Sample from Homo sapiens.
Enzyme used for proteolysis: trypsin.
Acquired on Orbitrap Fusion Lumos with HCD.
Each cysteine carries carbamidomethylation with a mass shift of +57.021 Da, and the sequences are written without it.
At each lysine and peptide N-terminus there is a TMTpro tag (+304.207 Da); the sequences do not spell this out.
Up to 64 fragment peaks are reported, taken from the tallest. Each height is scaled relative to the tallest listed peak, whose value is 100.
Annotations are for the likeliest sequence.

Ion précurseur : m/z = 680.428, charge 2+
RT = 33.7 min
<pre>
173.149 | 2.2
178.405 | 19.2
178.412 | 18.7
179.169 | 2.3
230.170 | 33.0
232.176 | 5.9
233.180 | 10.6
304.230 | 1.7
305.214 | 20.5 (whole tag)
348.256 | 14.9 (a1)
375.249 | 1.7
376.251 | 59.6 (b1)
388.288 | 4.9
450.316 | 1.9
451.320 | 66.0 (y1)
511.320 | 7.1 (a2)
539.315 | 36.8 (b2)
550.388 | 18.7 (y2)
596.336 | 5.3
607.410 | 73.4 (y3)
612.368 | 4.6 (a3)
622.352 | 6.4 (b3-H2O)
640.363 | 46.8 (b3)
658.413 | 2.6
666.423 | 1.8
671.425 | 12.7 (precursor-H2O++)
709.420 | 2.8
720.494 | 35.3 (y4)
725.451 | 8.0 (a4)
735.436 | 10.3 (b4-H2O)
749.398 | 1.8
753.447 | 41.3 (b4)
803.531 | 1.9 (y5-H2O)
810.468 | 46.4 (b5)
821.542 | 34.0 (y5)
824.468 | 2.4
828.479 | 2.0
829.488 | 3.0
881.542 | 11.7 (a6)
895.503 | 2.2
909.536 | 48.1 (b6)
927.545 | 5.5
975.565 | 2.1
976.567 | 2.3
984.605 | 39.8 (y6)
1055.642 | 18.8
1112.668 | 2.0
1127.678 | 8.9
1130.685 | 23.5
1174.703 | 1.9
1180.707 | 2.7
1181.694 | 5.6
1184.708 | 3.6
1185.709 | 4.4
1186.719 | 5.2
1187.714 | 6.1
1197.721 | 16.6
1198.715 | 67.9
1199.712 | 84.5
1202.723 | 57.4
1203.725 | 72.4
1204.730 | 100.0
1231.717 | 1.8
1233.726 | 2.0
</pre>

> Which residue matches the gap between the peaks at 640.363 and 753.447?
With a residue mass of 113.084, leucine or isoleucine (L/I) matches the gap of 113.084.

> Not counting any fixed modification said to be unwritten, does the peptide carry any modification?
Nope.

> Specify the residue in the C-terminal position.
Residue: lysine (K).

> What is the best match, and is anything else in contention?
AYTLGVK (confidence 0.99)

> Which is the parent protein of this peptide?
Elongation factor 1-alpha 1 (EEF1A1, P68104), residues 140 to 146 (shared; other genes: 2).

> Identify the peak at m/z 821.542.
m/z 821.542 is identified as y5, representing the last 5 residues (TLGVK), charge 1+.